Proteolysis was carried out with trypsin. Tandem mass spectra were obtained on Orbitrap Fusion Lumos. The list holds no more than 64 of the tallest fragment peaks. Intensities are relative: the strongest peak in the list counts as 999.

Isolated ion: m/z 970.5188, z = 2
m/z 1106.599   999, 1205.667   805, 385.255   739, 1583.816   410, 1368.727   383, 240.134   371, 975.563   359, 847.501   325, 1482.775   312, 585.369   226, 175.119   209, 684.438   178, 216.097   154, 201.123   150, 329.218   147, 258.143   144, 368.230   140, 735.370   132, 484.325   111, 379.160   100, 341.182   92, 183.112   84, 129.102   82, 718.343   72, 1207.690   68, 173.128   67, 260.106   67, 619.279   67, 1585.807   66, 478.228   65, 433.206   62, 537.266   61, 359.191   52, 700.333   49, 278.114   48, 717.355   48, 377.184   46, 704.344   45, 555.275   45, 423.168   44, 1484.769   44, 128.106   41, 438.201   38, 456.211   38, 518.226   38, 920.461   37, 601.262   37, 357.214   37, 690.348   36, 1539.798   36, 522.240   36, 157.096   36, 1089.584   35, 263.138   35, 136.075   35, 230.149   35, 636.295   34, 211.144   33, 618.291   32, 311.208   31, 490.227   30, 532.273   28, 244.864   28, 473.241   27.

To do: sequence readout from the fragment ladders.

From precursor m/z 970.5188 and charge 2+, the neutral mass comes to 1939.023 Da.

Beginning at water plus a proton (19.018), read the y ions from the C-terminus:
y1 175.119: +156.101 = R
y3 385.255: +210.136 = a gap that could be L/I + P
y4 484.325: +99.070 = V
y5 585.369: +101.044 = T
y6 684.438: +99.069 = V
y7 847.501: +163.063 = Y
y8 975.563: +128.062 = Q
y9 1106.599: +131.036 = M
y10 1205.667: +99.068 = V
y11 1368.727: +163.060 = Y
y12 1482.775: +114.048 = N
y13 1583.816: +101.041 = T
The last y ion falls 356.21 short of MH+, which corresponds to a gap, left open

Series: b; read from: N-terminus; start: a proton (1.007):
b2 201.123: +200.116 = a gap that could be L/I + S, or T + V
b3 258.143: +57.020 = G
b4 357.214: +99.071 = V
b 735.370: +378.156 = a gap, left open

Putting the steps together: [200.116 Da]GVTNYVMQYVTV[210.136 Da]R. This is not a full sequence.

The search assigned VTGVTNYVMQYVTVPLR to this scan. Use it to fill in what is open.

VT weighs 200.116, for the gap of 200.116.
PL weighs 210.137, for the gap of 210.136.
Calculated mass 1939.024 Da; observed 1939.023 Da.

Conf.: 0.99
Fragment assignments: 1106.599 is y9; 1205.667 is y10; 385.255 is y3; 1583.816 is y13; 1368.727 is y11; 240.134 is b3-H2O; 975.563 is y8; 847.501 is y7; 1482.775 is y12; 585.369 is y5; 175.119 is y1; 684.438 is y6; 216.097 is internal-TN; 201.123 is b2; 329.218 is a4; 258.143 is b3; 368.230 is y3-NH3; 735.370 is b7; 484.325 is y4; 379.160 is internal-TNY; 183.112 is b2-H2O; 129.102 is internal-GV-CO; 718.343 is b7-NH3; 173.128 is a2; 260.106 is internal-MQ; 478.228 is internal-VTNY; 359.191 is internal-TGVT; 278.114 is internal-NY; 717.355 is b7-H2O; 377.184 is internal-NYV; 555.275 is b6-NH3; 423.168 is internal-MQY; 357.214 is b4; 522.240 is internal-YVMQ; 157.096 is internal-GV; 1089.584 is y9-NH3; 263.138 is internal-YV; 136.075 is imm Y; 230.149 is a3; 211.144 is internal-PL